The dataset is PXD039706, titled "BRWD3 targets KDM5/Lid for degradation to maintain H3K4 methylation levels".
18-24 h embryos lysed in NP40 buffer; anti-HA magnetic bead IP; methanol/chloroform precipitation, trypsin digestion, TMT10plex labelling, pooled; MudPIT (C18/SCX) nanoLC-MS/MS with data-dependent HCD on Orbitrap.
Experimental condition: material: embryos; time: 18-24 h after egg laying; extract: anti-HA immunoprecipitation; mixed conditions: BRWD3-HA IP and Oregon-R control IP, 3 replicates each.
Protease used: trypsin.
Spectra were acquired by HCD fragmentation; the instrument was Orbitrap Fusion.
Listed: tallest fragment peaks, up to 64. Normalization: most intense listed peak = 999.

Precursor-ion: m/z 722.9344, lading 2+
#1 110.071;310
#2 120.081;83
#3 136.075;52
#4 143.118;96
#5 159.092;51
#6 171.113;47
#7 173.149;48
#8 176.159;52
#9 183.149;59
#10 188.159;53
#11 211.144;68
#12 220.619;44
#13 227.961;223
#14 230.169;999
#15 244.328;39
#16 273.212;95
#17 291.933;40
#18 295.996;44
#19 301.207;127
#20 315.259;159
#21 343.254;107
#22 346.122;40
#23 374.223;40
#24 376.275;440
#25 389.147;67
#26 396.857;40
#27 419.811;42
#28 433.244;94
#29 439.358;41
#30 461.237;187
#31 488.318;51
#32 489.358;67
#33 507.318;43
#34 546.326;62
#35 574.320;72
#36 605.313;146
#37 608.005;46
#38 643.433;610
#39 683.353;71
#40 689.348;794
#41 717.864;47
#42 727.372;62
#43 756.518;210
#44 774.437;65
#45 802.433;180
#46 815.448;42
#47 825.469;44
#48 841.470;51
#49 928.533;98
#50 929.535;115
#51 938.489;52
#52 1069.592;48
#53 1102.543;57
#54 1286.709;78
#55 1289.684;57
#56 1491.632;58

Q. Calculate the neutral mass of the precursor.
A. M = (m/z − 1.00728) × 2 = 1443.854 Da.

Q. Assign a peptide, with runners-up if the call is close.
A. [TMT6plex]-AC[Carbamidomethyl]IDLPGIK[TMT6plex] (confidence 99%)

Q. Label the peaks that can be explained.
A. 143.12 [internal GI-CO]; 171.11 [internal GI]; 183.15 [internal LP-CO]; 211.14 [internal LP]; 230.17 [whole tag]; 273.21 [a1]; 301.21 [b1]; 376.28 [y1]; 389.15 [internal C[Carbamidomethyl]ID]; 433.24 [a2]; 461.24 [b2]; 489.36 [y2]; 546.33 [a3]; 574.32 [b3]; 643.43 [y4]; 689.35 [b4]; 756.52 [y5]; 774.44 [a5]; 802.43 [b5]; 938.49 [b7-H2O]; 1069.59 [b8]

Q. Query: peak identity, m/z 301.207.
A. m/z 301.207 corresponds to b1, i.e. the first residue (A), charge 1+.

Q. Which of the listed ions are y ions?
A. y1, y2, y4 and y5.